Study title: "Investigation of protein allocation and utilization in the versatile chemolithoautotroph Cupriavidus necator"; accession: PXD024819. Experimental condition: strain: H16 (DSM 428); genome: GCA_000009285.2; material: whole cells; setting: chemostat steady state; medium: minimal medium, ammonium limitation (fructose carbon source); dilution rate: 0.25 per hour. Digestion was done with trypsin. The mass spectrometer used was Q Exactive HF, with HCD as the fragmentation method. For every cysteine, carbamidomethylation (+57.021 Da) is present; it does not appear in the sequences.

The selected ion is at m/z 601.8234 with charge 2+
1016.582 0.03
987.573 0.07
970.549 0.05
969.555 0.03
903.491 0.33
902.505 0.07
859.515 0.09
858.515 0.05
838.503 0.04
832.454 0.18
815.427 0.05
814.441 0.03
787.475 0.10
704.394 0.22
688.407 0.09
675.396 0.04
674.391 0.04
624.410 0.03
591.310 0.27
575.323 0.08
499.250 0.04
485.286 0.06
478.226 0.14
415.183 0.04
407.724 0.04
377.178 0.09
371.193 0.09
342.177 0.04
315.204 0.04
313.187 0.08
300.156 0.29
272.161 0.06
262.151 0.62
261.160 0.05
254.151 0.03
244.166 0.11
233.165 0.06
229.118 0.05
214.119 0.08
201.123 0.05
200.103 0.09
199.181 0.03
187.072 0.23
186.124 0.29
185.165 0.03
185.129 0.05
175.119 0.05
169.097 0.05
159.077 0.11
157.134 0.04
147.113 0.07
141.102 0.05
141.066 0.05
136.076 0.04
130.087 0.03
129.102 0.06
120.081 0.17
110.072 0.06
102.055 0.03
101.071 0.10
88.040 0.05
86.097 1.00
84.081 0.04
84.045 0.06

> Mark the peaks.
84.045 (immonium Q-NH3), 86.097 (immonium L/I), 88.040 (a1), 101.071 (immonium Q), 157.134 (internal AI-CO), 159.077 (a2), 175.119 (y1), 185.129 (internal AI), 187.072 (b2), 200.103 (internal AQ), 262.151 (y2), 272.161 (a3), 300.156 (b3), 313.187 (internal IAQ), 371.193 (b4), 377.178 (y3), 407.724 (y7-H2O²⁺), 478.226 (y4), 499.250 (b5), 591.310 (y5), 704.394 (y6), 814.441 (y7-H2O), 815.427 (y7-NH3), 832.454 (y7), 903.491 (y8), 1016.582 (y9)

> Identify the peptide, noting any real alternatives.
1. DAIAQILTN[+0.9840]SR, probability 99%